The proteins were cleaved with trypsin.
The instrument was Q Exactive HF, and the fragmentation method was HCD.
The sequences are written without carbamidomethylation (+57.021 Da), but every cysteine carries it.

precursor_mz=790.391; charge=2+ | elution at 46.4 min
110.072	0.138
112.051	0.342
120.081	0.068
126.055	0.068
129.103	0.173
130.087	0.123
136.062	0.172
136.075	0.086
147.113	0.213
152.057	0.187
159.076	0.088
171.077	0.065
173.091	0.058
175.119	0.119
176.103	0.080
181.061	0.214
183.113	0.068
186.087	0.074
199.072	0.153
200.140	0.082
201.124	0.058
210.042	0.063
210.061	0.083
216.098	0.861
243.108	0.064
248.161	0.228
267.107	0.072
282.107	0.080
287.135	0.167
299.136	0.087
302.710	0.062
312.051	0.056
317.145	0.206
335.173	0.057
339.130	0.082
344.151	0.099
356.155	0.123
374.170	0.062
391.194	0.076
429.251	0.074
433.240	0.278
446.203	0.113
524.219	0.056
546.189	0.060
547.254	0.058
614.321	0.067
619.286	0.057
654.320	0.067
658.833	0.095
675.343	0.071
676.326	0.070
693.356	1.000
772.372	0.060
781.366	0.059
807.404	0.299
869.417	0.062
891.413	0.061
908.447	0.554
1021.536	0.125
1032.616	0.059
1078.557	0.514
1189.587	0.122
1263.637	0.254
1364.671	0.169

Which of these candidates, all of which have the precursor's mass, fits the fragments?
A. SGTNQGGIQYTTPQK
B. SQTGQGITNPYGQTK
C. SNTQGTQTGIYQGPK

B, sequence SQTGQGITNPYGQTK.

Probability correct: 0.99
Fragment matches: y1-H2O 129.103; y1-NH3 130.087; Imm-Y 136.075; y1 147.113; int TG 159.076; int GQ 186.087; b2-NH3 199.072; b2 216.098; int GQG 243.108; y2 248.161; int QTG 287.135; b3-H2O 299.136; b3 317.145; b4-H2O 356.155; b4 374.170; y4 433.240; int PYGQ 446.203; int PYGQT 547.254; b7-H2O 654.320; y6-H2O 675.343; y6-NH3 676.326; y6 693.356; y7 807.404; b9-H2O 869.417; y8-NH3 891.413; y8 908.447; y9 1021.536; y10 1078.557; y11-NH3 1189.587; y12 1263.637; y13 1364.671